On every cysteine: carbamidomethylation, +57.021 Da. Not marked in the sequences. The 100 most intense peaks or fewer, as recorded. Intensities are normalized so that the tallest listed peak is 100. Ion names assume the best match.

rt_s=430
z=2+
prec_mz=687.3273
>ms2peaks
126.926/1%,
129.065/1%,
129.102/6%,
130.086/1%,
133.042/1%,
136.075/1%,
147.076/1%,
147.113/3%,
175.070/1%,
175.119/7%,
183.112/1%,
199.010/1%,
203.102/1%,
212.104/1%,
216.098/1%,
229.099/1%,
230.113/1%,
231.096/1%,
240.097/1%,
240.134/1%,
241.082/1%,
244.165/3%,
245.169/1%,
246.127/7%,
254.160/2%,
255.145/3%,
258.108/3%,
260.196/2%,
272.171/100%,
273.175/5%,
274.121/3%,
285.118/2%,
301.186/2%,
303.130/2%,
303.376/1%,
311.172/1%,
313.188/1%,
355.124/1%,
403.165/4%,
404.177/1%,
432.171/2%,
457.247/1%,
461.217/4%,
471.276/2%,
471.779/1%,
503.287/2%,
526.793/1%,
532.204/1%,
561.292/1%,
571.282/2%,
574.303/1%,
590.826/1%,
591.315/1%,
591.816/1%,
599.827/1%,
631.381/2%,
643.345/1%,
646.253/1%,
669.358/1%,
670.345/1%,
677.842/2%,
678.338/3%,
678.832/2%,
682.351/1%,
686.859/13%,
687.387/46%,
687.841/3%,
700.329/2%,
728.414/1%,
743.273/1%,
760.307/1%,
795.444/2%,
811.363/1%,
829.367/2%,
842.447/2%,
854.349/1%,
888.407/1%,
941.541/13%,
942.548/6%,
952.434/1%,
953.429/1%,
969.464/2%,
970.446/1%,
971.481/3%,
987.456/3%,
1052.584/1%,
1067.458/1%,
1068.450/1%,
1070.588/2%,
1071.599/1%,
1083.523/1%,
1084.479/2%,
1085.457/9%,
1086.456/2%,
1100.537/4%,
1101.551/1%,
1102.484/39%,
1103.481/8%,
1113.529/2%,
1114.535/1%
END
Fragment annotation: y1 +R (175.119); y2 +P (272.171); y7 (842.447); y8 +E (971.481); y9 +E (1100.537); b2 +CL (274.121); b3 +E (403.165); b4 +E (532.204); b5 +N (646.253); b8 +NKV (987.456); b9 +D (1102.484); y2-H2O (254.160); y2-NH3 (255.145); b6-NH3 (743.273); b9-H2O (1084.479); b9-NH3 (1085.457); a1 (133.042); a2 (246.127); y2 M+1 (273.175); b9-NH3 M+1 (1086.456); b9 M+1 (1103.481)
Leading candidate: CLEENNKVDPR
Probability: 99%
Modified residues: only the fixed ones; Elemental formula: C55H92N18O21S; Calculated mass: 1372.6405 Da; Cleavages seen: 7 of 10; Protein: Amino acid transporter (SLC1A1, A0A2B4STR2); Residues: 297-307; Order taken from the database: C1-L2, N6-V8
Probably co-isolated: SSQEPNVKNEIK/2 at m/z 686.86, with y1 (147.113); b2 (175.070); y2 (260.196); b3 (303.130); b4 (432.171); y5 (631.381); y8 (941.541); y9 (1070.588)

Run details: Sample origin: Stylophora pistillata. The sample: material: whole body tissue; treatment: seawater pCO2 ~940 ppm; time: 62 days; medium: seawater at 28 C; method: Q Exactive HF, label-free. Proteins were digested with trypsin. Note that fragmentation was by HCD.